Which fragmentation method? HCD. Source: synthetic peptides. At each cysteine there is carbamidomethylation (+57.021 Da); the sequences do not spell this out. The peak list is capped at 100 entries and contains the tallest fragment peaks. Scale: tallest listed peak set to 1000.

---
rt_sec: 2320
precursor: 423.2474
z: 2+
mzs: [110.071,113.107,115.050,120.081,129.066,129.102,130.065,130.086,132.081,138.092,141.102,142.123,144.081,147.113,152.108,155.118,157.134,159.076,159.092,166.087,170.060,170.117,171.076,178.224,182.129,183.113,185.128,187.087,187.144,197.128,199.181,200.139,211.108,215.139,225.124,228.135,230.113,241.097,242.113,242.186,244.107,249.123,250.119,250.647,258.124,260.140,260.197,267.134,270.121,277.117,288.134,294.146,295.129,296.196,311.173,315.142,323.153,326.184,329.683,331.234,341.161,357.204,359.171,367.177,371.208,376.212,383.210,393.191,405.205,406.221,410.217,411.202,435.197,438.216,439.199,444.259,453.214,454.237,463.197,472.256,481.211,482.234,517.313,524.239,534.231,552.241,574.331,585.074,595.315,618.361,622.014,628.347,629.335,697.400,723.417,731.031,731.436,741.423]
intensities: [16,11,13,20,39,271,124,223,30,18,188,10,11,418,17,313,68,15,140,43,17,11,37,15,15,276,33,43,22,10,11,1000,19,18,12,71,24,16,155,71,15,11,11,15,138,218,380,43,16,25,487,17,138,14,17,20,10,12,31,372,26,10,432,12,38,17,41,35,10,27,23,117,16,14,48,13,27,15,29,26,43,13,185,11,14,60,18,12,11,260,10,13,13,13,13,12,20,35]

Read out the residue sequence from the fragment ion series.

The precursor ion at m/z 423.2474 carries charge 2+, so its neutral mass is 844.480 Da.

For the y series, read from the C-terminus and start from water plus a proton (19.018):
y1 147.113: +128.095 = K
y2 260.197: +113.084 = L/I
y3 331.234: +71.037 = A
y4 517.313: +186.079 = W
y5 618.361: +101.048 = T
Final y -> MH+: 227.13 = a gap that may be A + R, or L/I + N, or Q + V (this step gives no order)

That gives <227.13>TWALK; these steps do not settle the rest. L = Leu or Ile.

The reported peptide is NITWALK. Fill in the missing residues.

The gap of 227.13 is NI, calculated 227.127.
Peptide mass: 844.481 Da (calculated).

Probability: 0.99
Ions assigned: 129.102 = y1-H2O | 130.086 = y1-NH3 | 147.113 = y1 | 157.134 = AL-CO internal | 159.092 = imm(W) | 185.128 = AL internal | 187.144 = IT-CO internal | 197.128 = IT-H2O internal | 200.139 = a2 | 211.108 = b2-NH3 | 215.139 = IT internal | 228.135 = b2 | 242.186 = y2-H2O | 250.647 = y4-NH3++ | 258.124 = WA internal | 260.140 = TW-CO internal | 260.197 = y2 | 270.121 = TW-H2O internal | 288.134 = TW internal | 311.173 = b3-H2O | 331.234 = y3 | 341.161 = TWA-H2O internal | 359.171 = TWA internal | 371.208 = WAL internal | 472.256 = ITWA internal | 517.313 = y4 | 618.361 = y5